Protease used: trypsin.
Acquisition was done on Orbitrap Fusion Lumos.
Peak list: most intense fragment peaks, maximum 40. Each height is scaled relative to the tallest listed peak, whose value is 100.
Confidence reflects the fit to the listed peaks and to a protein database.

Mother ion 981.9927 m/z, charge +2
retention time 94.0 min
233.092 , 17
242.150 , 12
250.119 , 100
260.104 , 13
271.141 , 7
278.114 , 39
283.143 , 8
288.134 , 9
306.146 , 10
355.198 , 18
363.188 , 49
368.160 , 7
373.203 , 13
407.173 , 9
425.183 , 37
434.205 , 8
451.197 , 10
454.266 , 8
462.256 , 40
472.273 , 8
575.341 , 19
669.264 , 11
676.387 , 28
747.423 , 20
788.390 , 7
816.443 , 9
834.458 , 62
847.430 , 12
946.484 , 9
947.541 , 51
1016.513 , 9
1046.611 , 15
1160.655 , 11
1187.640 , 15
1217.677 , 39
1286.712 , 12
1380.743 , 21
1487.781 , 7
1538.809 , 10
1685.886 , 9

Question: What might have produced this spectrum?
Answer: NYFGTYGNVISATIVSEK
Confidence: 99%
Other candidates: none in contention

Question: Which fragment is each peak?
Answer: 250.12 is a2, 834.46 is y8, 947.54 is y9, 363.19 is y3, 462.26 is y4, 1217.68 is y12, 278.11 is b2, 425.18 is b3, 676.39 is y6, 1380.74 is y13, 747.42 is y7, 575.34 is y5, 1046.61 is y10, 260.10 is b2-H2O, 1160.66 is y11, 1538.81 is y15, 306.15 is int. FGT, 1685.89 is y16, 407.17 is b3-H2O, 816.44 is y8-H2O, 288.13 is int. FGT-H2O, 434.21 is int. YGNV, 271.14 is int. GNV, 368.16 is int. YFG

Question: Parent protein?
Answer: RRM domain-containing protein (g.16181, A0A1B6F5T8, Cuerna arida), residues 126 to 143 (other genes whose proteins hold it: 1).

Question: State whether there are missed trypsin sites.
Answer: Zero missed sites.